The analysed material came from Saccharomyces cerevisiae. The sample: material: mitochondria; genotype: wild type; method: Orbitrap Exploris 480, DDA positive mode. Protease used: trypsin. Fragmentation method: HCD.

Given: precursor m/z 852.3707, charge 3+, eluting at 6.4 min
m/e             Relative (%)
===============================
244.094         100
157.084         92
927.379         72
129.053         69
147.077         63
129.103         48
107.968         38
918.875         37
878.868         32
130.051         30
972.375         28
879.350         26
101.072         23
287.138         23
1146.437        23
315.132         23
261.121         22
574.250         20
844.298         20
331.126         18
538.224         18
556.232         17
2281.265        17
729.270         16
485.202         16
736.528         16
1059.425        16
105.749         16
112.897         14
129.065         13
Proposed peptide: AGDASTAKPPPNSTNSSGADNSASSNQ with a sodium ion in place of a proton (+21.982 Da); the site is not settled
Match probability: 40%
Alternatives: none of these (confidence 60%)
Peak annotations:
* 101.072 = a2
* 129.065 = b2
* 130.051 = y1-NH3
* 147.077 = y1
* 244.094 = b3
* 261.121 = y2
* 287.138 = a4
* 315.132 = b4
* 331.126 = y3-NH3
* 485.202 = b6-H2O
* 574.250 = b7
* 972.375 = y10
* 1146.437 = y12